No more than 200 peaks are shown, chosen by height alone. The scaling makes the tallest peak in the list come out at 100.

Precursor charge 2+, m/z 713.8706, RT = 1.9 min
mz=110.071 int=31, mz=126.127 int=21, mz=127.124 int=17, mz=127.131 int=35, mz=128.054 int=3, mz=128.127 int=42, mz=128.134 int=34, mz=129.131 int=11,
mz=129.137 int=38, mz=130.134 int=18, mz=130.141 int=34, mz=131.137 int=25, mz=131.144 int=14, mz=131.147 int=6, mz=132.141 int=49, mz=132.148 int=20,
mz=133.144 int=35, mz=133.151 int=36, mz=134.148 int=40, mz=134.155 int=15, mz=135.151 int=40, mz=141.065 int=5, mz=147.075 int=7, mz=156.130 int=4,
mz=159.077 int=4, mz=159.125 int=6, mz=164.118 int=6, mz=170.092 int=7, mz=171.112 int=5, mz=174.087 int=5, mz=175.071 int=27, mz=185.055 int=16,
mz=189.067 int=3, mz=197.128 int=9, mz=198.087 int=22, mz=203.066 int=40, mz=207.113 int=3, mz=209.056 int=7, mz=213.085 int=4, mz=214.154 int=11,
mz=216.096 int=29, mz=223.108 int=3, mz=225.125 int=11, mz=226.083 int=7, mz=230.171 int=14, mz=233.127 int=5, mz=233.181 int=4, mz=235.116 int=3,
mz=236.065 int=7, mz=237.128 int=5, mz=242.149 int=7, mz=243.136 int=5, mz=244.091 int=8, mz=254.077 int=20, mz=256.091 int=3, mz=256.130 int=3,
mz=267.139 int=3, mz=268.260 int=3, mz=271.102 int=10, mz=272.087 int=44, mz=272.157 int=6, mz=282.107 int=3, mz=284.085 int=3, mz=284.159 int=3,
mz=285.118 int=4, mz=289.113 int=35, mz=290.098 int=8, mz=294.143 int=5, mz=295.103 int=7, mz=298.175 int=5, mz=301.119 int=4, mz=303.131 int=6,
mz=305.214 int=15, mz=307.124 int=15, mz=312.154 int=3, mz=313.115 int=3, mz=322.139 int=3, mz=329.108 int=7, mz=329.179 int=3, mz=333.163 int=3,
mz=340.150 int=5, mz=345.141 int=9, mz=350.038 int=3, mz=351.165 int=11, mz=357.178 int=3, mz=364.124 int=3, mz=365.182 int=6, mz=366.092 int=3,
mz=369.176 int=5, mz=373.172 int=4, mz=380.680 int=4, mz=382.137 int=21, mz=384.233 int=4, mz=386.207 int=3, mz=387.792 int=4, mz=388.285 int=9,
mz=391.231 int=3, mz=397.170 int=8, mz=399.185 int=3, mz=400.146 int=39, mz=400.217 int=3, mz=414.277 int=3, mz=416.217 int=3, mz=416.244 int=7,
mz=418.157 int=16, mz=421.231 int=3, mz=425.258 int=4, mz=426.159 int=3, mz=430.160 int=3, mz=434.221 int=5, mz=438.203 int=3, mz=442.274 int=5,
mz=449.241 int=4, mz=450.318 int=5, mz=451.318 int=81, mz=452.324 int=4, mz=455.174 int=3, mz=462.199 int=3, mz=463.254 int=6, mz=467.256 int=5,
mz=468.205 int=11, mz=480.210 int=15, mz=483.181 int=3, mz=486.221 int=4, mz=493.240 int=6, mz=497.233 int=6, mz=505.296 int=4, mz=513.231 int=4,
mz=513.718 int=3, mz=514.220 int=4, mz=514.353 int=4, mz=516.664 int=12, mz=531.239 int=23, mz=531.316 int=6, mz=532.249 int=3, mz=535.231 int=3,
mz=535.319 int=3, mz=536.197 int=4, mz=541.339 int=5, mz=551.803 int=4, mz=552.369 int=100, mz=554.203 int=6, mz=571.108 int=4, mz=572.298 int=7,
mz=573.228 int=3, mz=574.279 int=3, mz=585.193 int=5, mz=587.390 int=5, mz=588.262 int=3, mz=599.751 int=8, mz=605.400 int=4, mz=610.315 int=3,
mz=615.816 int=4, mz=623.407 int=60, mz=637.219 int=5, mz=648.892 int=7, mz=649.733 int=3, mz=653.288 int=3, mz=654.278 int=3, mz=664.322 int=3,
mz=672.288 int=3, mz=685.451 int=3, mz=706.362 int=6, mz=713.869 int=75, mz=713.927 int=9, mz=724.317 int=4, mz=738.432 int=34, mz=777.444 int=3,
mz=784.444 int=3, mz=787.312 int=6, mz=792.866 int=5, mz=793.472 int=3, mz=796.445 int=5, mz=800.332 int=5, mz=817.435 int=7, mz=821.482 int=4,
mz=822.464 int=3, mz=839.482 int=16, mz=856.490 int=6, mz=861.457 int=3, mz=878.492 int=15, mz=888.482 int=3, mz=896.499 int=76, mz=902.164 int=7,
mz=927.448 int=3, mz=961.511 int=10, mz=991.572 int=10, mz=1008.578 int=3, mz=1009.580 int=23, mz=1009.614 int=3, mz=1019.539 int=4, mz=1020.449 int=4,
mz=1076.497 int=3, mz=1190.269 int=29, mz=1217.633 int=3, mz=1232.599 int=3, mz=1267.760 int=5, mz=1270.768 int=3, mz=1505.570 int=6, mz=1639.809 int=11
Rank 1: DSSQLGTDATK[+304.2071]
How sure: very high
Other contenders: none in contention
Mods: a TMTpro tag on K11 | Formula: C52[13C]7H100N14[15N]2O24 | From protein: Band 4.1-like protein 2 (EPB41L2, O43491) | Protein's organism: Homo sapiens | Residues whose order the peaks leave open: D1-S2
Peak annotations: tag reporter at 126.127 | tag reporter at 127.124 | tag reporter at 127.131 | tag reporter at 128.127 | tag reporter at 128.134 | tag reporter at 129.131 | tag reporter at 129.137 | tag reporter at 130.134 | tag reporter at 130.141 | tag reporter at 131.137 | tag reporter at 131.144 | tag reporter at 131.147 | tag reporter at 132.141 | tag reporter at 132.148 | tag reporter at 133.144 | tag reporter at 133.151 | tag reporter at 134.148 | tag reporter at 134.155 | tag reporter at 135.151 | GT-H2O internal at 141.065 | GT internal at 159.077 | LG internal at 171.112 | a2+ at 175.071 | b2-H2O+ at 185.055 | SQ-H2O internal at 198.087 | b2+ at 203.066 | QL-CO internal at 214.154 | SQ internal at 216.096 | QL internal at 242.149 | b3-H2O+ at 272.087 | SSQ-H2O internal at 285.118 | b3+ at 290.098 | SSQ internal at 303.131 | tag ion at 305.214 | GTDA internal at 345.141 | SQLG internal at 386.207 | b4-H2O+ at 400.146 | QLGT internal at 400.217 | SSQL internal at 416.217 | b4+ at 418.157 | y1+ at 451.318 | y1+ isotope at 452.324 | y7++ at 505.296 | b5-H2O+ at 513.231 | b5-NH3+ at 514.220 | b5+ at 531.239 | y2+ at 552.369 | b6+ at 588.262 | y3-H2O+ at 605.400 | y3+ at 623.407 | b7-NH3+ at 672.288 | prec++ at 713.869 | y4+ at 738.432 | b8-NH3+ at 787.312 | y5-H2O+ at 821.482 | y5-NH3+ at 822.464 | y5+ at 839.482 | y6-H2O+ at 878.492 | y6+ at 896.499 | y7-H2O+ at 991.572 | y7+ at 1009.580

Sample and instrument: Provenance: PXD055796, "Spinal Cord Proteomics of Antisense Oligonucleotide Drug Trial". The sample comes from Homo sapiens. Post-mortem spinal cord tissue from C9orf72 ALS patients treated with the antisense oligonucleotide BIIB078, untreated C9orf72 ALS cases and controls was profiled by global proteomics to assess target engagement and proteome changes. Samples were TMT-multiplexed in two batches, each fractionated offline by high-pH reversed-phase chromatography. Sample details: run type: fraction series; material: spinal cord tissue; extract: high-pH reversed-phase peptide fraction; fraction: 28. Digestion enzyme: trypsin. The peptide ions were fragmented by HCD; the mass spectrometer was Orbitrap Astral.